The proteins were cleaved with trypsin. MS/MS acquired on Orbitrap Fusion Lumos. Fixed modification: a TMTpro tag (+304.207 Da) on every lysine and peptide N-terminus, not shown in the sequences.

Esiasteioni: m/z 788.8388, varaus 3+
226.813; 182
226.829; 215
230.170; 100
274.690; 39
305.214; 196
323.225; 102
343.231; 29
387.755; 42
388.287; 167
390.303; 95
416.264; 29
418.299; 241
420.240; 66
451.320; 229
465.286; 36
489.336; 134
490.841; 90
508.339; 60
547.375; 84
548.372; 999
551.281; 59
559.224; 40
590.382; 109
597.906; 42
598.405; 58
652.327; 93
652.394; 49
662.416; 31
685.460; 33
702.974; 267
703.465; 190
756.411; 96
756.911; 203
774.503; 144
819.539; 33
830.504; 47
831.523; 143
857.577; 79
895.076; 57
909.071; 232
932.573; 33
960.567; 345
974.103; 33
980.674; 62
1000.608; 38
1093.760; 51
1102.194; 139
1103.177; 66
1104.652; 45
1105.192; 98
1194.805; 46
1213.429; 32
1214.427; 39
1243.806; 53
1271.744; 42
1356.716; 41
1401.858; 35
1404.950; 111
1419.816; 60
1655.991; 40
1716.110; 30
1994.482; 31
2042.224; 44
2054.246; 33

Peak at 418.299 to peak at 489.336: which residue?
Gap: 71.037 | Match: alanine (A) | Residue mass: 71.037

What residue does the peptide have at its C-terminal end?
Lysine, written K.

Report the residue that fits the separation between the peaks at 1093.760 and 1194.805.
The interval measures 101.045 and matches threonine (T), residue mass 101.048.

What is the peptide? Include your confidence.
IATLAGEPLTLKPK, very strong, 99%

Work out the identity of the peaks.
274.690 is y2++; 305.214 is tag ion; 390.303 is a1+; 418.299 is b1+; 451.320 is y1+; 489.336 is b2+; 490.841 is y3++; 548.372 is y2+; 590.382 is b3+; 597.906 is y5++; 598.405 is y5++ M+1; 685.460 is b4-H2O+; 702.974 is y7++; 703.465 is b4+; 774.503 is b5+; 831.523 is b6+; 857.577 is int. PLTLK; 909.071 is b12++; 932.573 is a7+; 960.567 is b7+; 974.103 is y13++; 980.674 is y3+; 1093.760 is y4+; 1194.805 is y5+; 1271.744 is b10+; 1404.950 is y7+

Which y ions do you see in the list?
y1, y2, y3, y4, y5, y7 and y13.

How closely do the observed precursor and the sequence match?
The calculated m/z comes out at 788.8397, for an error of -1.2 ppm.

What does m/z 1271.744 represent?
Ion: b10+. m/z: 1271.744. Corresponds to the first 10 residues (IATLAGEPLT), charge 1+.

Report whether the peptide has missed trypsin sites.
Missed sites: 0.